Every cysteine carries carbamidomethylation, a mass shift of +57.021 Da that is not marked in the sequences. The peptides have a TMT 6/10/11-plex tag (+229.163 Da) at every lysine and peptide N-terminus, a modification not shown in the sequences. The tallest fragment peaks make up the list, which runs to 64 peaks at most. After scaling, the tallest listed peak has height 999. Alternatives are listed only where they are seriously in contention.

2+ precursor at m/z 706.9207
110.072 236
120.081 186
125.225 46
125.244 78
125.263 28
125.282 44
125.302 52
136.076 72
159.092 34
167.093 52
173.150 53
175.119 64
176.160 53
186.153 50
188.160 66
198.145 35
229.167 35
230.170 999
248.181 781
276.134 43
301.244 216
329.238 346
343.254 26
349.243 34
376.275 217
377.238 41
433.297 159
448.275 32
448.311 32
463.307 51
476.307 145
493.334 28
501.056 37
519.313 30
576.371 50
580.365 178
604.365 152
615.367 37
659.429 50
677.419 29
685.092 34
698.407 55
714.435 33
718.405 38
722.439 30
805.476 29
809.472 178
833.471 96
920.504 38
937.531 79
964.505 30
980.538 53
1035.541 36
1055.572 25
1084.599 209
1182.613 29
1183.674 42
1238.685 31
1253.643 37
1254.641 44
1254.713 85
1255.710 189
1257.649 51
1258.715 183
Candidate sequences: {"VFQTQFGK": "99%"}
Precursor error: +2.8 ppm | Bond coverage: 6 of 7 | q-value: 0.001 | Protein: Ureidopropionase, beta (UPB1, A0A8C5D7B5) | Protein positions: 219-226 | Stretches of unproven order: T4-Q5
Matched peaks: immonium F at 120.081 | tag ion at 230.170 | a1 at 301.244 | b1 at 329.238 | y1 at 376.275 | y2 at 433.297 | a2 at 448.311 | b2 at 476.307 | a3 at 576.371 | y3 at 580.365 | b3 at 604.365 | precursor-NH3++ at 698.407 | a5 at 805.476 | y5 at 809.472 | b5 at 833.471 | y6-NH3 at 920.504 | y6 at 937.531 | b6 at 980.538 | y7 at 1084.599

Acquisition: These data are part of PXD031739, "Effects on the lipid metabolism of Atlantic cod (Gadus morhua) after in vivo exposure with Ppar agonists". The analysed material came from Gadus morhua. Protease for the digest: trypsin. Fragmentation by HCD; spectra measured on Q Exactive.